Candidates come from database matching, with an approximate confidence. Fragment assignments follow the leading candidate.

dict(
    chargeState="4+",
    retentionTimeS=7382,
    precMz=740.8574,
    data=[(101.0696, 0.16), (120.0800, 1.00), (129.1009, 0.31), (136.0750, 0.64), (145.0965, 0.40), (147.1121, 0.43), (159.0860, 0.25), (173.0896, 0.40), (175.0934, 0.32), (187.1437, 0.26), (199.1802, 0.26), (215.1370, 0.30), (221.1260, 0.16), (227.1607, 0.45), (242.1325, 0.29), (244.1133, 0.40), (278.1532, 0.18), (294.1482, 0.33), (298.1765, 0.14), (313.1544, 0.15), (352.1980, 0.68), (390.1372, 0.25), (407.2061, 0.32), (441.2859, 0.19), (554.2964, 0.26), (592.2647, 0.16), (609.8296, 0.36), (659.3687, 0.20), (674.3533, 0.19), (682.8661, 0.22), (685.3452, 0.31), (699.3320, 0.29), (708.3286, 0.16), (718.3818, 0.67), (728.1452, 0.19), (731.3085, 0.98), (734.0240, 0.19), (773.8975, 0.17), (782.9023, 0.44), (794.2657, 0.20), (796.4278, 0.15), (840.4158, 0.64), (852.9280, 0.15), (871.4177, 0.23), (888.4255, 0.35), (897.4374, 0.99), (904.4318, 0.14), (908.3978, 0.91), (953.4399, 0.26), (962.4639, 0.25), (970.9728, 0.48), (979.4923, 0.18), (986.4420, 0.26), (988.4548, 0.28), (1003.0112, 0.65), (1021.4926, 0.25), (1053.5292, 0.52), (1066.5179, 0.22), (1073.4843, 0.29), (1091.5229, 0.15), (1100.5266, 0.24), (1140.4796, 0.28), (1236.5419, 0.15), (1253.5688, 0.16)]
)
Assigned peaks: {"101.07": "imm. Q", "120.08": "imm. F", "145.10": "a2", "173.09": "b2", "352.20": "y3", "659.37": "y6", "674.35": "y12-NH3 2+", "682.87": "y12 2+", "718.38": "y13 2+", "734.02": "y20 3+", "773.90": "y14-H2O 2+", "782.90": "y14 2+", "796.43": "y7", "840.42": "y15 2+", "888.43": "y16-H2O 2+", "897.44": "y16 2+", "962.46": "y17-NH3 2+", "970.97": "y17 2+", "1021.49": "y18 2+", "1091.52": "y20-H2O 2+", "1100.53": "y20 2+"}
Ranked matches:
  TAW(+31.99)EQLGTTFNDEAQQQLAHHGLPHV (very weak, 35%)
Precursor neutral mass: 2959.400 Da

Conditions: The sample was taken from Heligmosomoides polygyrus bakeri. Protease for the digest: trypsin. Mass spectrometer used: LTQ Orbitrap Elite.